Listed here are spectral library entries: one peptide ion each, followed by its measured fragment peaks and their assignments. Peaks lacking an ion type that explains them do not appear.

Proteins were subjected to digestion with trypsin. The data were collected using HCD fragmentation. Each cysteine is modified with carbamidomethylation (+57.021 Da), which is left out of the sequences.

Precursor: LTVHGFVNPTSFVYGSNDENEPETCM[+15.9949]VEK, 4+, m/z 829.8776
mz 120.081 height 49 assignment F immonium
mz 129.103 height 13 assignment y1-H2O
mz 136.076 height 23 assignment Y immonium
mz 147.113 height 13 assignment y1
mz 171.113 height 13 assignment internal-PT-CO
mz 181.097 height 12 assignment internal-PT-H2O
mz 199.108 height 17 assignment internal-PT
mz 226.082 height 11 assignment internal-EN-H2O
mz 227.103 height 12 assignment internal-EP
mz 235.108 height 12 assignment internal-SF
mz 244.093 height 11 assignment internal-EN
mz 258.146 height 11 assignment y2-H2O
mz 276.156 height 9 assignment y2
mz 375.225 height 11 assignment y3
mz 451.266 height 9 assignment b4
mz 473.221 height 9 assignment y8-CH4SO²⁺
mz 505.220 height 41 assignment y8²⁺
mz 522.260 height 9 assignment y4
mz 568.300 height 16 assignment b11-H2O²⁺
mz 641.832 height 9 assignment b12-H2O²⁺
mz 642.338 height 12 assignment b12-H2O²⁺ isotope
mz 655.358 height 11 assignment b6
mz 682.289 height 15 assignment y5
mz 719.339 height 10 assignment y6-CH4SO
mz 754.426 height 21 assignment b7
mz 783.338 height 26 assignment y6
mz 868.469 height 75 assignment b8
mz 912.380 height 9 assignment y7
mz 945.434 height 53 assignment y8-CH4SO
mz 1009.434 height 100 assignment y8
mz 1135.590 height 21 assignment b11-H2O
mz 1153.604 height 11 assignment b11
mz 1300.678 height 14 assignment b12
mz 1399.737 height 11 assignment b13
Confidence: very high, 99%

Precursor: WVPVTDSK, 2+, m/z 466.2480
mz 129.103 height 25 assignment y1-H2O
mz 147.113 height 8 assignment y1
mz 159.092 height 21 assignment W immonium
mz 169.134 height 25 assignment internal-VP-CO
mz 197.129 height 21 assignment internal-VP
mz 234.145 height 48 assignment y2
mz 258.161 height 96 assignment a2
mz 286.156 height 10 assignment b2
mz 298.177 height 9 assignment internal-PVT
mz 323.675 height 10 assignment y6²⁺
mz 349.172 height 14 assignment y3
mz 413.204 height 32 assignment internal-PVTD
mz 432.210 height 7 assignment y4-H2O
mz 450.220 height 42 assignment y4
mz 500.235 height 7 assignment internal-PVTDS
mz 549.288 height 14 assignment y5
mz 628.331 height 12 assignment y6-H2O
mz 646.342 height 100 assignment y6
Confidence: very high, 99%

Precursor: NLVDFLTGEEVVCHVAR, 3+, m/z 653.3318
mz 110.072 height 23 assignment H immonium
mz 120.081 height 41 assignment F immonium
mz 175.119 height 16 assignment y1
mz 185.165 height 8 assignment internal-LV-CO
mz 200.139 height 100 assignment a2
mz 213.160 height 7 assignment internal-LV
mz 215.103 height 7 assignment internal-VD
mz 215.139 height 22 assignment internal-LT
mz 228.134 height 31 assignment b2
mz 235.108 height 20 assignment internal-DF-CO
mz 246.156 height 10 assignment y2
mz 263.103 height 18 assignment internal-DF
mz 327.202 height 14 assignment b3
mz 362.170 height 20 assignment internal-VDF
mz 482.285 height 10 assignment y4
mz 628.804 height 12 assignment y11²⁺
mz 642.313 height 30 assignment y5
mz 741.381 height 35 assignment y6
mz 840.450 height 16 assignment y7
mz 969.496 height 17 assignment y8
mz 1098.535 height 10 assignment y9
mz 1155.557 height 34 assignment y10
mz 1256.607 height 40 assignment y11
Confidence: very high, 99%